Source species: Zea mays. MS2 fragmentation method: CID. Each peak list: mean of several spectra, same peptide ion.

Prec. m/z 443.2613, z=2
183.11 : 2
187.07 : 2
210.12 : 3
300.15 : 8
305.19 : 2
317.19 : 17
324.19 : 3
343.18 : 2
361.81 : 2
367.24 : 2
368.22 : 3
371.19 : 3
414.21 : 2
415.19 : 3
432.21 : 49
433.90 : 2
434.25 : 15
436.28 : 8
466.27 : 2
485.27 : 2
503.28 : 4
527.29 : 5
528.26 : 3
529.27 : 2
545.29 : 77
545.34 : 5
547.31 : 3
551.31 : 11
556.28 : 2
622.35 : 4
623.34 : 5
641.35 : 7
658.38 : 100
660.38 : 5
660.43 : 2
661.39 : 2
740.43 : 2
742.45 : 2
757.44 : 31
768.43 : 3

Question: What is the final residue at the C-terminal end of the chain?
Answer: Arginine, written R.

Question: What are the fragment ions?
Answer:
- y3, 317.19
- y4, 432.21
- y5, 545.29
- y6, 658.38
- y7, 757.44
- y4-H2O, 414.21
- y4-NH3, 415.19
- y5-H2O, 527.29
- y6-NH3, 641.35
- b2-H2O, 210.12
- b3-NH3, 324.19
- b4-H2O, 436.28
- b5-H2O, 551.31
- b6-H2O, 622.35
- prec-H2O²⁺, 434.25
- internal DA, 187.07
- internal LDA, 300.15
- internal LDAA, 371.19

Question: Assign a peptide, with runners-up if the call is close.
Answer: QVLLDAAR, probability 0.99

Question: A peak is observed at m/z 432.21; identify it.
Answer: m/z 432.21 corresponds to y4, i.e. the last 4 residues (DAAR), charge 1+.